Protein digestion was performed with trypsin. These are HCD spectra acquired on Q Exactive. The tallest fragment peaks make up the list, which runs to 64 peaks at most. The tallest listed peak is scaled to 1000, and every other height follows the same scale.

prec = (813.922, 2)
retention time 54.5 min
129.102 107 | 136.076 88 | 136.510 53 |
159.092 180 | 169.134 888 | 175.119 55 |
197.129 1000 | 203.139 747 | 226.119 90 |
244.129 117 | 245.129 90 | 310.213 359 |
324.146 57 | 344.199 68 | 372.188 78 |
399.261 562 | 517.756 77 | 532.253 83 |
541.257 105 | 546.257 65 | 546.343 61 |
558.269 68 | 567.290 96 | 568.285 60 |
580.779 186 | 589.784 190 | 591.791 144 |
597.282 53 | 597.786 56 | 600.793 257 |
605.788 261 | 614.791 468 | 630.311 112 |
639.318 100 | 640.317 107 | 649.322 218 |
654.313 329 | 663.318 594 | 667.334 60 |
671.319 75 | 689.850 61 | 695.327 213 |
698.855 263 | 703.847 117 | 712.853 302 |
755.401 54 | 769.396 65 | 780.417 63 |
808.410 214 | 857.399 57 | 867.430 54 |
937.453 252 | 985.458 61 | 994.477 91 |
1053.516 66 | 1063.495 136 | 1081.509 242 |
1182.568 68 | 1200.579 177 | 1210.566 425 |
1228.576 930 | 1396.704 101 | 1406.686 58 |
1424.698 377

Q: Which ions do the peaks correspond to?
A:
203.14: y2
399.26: y4
244.13: b2
372.19: b3
558.27: b4
695.33: b5
808.41: b6
937.45: b7
994.48: b8
1081.51: b9
541.26: b9^2+
1228.58: b10
614.79: b10^2+
663.32: b11^2+
1424.70: b12
712.85: b12^2+
769.40: b13^2+
226.12: b2-H2O
1063.50: b9-H2O
532.25: b9-H2O^2+
1210.57: b10-H2O
605.79: b10-H2O^2+
654.31: b11-H2O^2+
1406.69: b12-H2O
703.85: b12-H2O^2+
667.33: a5
780.42: a6
1053.52: a9
1200.58: a10
1396.70: a12
169.13: internal PV-CO
197.13: internal PV
245.13: internal FP
310.21: internal PVL
324.15: internal WH
344.20: internal FPV
159.09: immonium W

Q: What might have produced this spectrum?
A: DKQWHLEGSFPVLA
Confidence in the match: 99%

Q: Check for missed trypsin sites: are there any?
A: 1: after K2.

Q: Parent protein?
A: Beta-crystallin B1 (CRYBB1, P53674), residues 234 to 247.

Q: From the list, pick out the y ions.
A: y2 and y4.